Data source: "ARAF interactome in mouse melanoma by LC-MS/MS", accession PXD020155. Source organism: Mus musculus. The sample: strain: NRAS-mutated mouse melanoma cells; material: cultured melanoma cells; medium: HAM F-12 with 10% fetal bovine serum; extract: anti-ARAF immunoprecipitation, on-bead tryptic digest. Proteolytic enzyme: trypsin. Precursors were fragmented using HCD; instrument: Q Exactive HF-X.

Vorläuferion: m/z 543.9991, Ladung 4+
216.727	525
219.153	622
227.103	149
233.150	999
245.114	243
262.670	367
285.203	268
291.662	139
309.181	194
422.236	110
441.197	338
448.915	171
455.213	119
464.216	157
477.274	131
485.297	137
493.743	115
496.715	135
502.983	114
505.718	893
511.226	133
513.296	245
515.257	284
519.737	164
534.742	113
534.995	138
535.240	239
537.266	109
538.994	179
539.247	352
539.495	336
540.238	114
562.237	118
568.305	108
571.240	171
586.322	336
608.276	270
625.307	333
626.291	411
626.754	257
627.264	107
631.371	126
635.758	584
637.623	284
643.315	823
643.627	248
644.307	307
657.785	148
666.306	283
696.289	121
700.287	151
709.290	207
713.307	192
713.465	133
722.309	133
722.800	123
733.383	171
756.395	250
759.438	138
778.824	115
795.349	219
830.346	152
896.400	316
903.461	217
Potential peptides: {"RKPMSQEEMEFIQRGGPE with an aluminium ion in place of three protons (+23.958 Da); the site is not settled": "90%"}
Observed mass: 2171.967 Da
Ions assigned: {"505.72": "b_8++", "643.32": "y_6", "635.76": "b_10++", "626.29": "y_6-NH3", "539.50": "precursor-H2O++++", "625.31": "y_6-H2O", "515.26": "y_5", "285.20": "b_2", "626.75": "b_10-H2O++", "756.40": "y_7", "643.63": "b_16+++", "513.30": "b_4", "245.11": "y_2", "903.46": "y_8", "709.29": "b_11++", "571.24": "b_9++", "700.29": "b_11-H2O++", "227.10": "y_2-H2O", "291.66": "b_5-H2O++", "485.30": "a_4", "496.72": "b_8-H2O++", "562.24": "b_9-H2O++", "778.82": "y_13-NH3++"}